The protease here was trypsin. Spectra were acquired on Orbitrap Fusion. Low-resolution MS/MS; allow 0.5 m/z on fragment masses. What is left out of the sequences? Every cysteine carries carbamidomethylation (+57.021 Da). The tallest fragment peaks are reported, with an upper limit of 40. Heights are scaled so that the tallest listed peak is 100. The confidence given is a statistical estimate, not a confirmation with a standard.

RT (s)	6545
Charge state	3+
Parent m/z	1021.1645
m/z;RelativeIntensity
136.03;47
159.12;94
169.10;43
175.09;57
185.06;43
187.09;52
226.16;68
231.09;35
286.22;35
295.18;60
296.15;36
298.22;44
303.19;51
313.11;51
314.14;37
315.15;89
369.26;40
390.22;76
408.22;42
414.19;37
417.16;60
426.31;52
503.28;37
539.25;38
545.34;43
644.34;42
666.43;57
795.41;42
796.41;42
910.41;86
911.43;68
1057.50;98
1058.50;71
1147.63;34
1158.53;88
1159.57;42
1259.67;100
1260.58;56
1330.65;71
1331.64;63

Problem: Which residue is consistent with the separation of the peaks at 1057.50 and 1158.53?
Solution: Here the gap is 101.03, a match for threonine (T) with its residue mass of 101.05.

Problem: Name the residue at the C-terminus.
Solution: That is arginine (R).

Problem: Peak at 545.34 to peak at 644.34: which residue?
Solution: Spacing 99.00 -> valine (V), residue mass 99.07.

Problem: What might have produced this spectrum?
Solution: TEWQVGEVTYPAGSLLATTFDEYLSGAR, probability 99%

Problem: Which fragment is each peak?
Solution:
| m/z | ion |
|---|---|
| 136.03 | imm(Y) |
| 159.12 | imm(W) |
| 175.09 | y1 |
| 231.09 | b2 |
| 303.19 | y3 |
| 390.22 | y4 |
| 417.16 | b3 |
| 503.28 | y5 |
| 545.34 | b4 |
| 644.34 | b5 |
| 666.43 | y6 |
| 795.41 | y7 |
| 910.41 | y8 |
| 1057.50 | y9 |
| 1058.50 | y9 isotope |
| 1158.53 | y10 |
| 1159.57 | y10 isotope |
| 1259.67 | y11 |
| 1260.58 | y11 isotope |
| 1330.65 | y12 |
| 1331.64 | y12 isotope |